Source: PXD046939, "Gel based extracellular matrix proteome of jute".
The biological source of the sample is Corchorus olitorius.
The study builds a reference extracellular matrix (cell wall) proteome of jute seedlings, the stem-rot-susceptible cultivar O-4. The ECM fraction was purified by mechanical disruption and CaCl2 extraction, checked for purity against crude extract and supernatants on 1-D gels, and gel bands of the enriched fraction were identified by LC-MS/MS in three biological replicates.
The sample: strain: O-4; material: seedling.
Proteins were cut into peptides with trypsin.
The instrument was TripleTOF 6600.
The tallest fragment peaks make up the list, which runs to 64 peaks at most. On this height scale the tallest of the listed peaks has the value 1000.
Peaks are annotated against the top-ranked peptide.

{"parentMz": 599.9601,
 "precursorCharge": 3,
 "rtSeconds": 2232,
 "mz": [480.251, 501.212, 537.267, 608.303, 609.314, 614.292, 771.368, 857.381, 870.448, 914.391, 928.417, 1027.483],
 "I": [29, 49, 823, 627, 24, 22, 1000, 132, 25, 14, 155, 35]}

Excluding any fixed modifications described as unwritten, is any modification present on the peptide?
None to report.

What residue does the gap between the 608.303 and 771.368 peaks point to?
The gap comes to 163.065. The residue that fits is tyrosine (Y), residue mass 163.063.

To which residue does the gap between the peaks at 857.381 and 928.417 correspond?
A residue mass of 71.037, that of alanine (A), matches the observed gap of 71.036.

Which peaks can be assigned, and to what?
ion	m/z
y4	480.251
y5	537.267
y6	608.303
y7	771.368
y8	870.448
b4	501.212
b5	614.292
b8	857.381
b9	928.417
b10	1027.483
y6 isotope	609.314

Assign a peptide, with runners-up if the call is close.
IEEELGADAVYAGASFR 99%

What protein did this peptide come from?
phosphopyruvate hydratase (COLO4_29824, A0A1R3HD25), residues 423 to 439.

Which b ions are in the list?
b4, b5, b8, b9 and b10.